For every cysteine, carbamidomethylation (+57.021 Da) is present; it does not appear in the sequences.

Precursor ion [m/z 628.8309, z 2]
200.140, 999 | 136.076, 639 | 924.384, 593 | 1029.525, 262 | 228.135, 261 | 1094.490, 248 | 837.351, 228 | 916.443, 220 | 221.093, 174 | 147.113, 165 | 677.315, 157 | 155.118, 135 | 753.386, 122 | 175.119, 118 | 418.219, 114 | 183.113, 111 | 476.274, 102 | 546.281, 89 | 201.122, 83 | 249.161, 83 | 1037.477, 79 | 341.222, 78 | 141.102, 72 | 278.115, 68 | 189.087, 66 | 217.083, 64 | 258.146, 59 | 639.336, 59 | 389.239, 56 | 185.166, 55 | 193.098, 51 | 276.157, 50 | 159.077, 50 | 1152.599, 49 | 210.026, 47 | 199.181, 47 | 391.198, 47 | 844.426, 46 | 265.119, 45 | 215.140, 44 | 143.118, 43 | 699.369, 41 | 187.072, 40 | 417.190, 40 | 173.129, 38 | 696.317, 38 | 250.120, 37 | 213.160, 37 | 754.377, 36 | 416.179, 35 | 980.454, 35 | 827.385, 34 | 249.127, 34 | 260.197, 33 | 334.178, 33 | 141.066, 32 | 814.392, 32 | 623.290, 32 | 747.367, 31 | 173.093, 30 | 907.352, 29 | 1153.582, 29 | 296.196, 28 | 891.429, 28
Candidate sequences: {"NILYNYSLEK": "secure, 99%"}
Modifications: none; Precursor error: +1.9 ppm; Share of listed intensity explained: 50%; Cleavages seen: 8 of 9
Marked peaks:
200.140  a2
136.076  Y immonium
1029.525  y8
228.135  b2
916.443  y7
147.113  y1
753.386  y6
183.113  int(SL-H2O)
476.274  y4
201.122  int(SL)
341.222  b3
278.115  int(YN)
258.146  y2-H2O
639.336  y5
389.239  y3
276.157  y2
391.198  int(LYN)
173.129  int(SL-CO)
250.120  int(YN-CO)

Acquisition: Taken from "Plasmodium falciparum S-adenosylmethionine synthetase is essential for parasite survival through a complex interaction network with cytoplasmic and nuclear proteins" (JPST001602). The protease here was trypsin. The fragmentation method was HCD.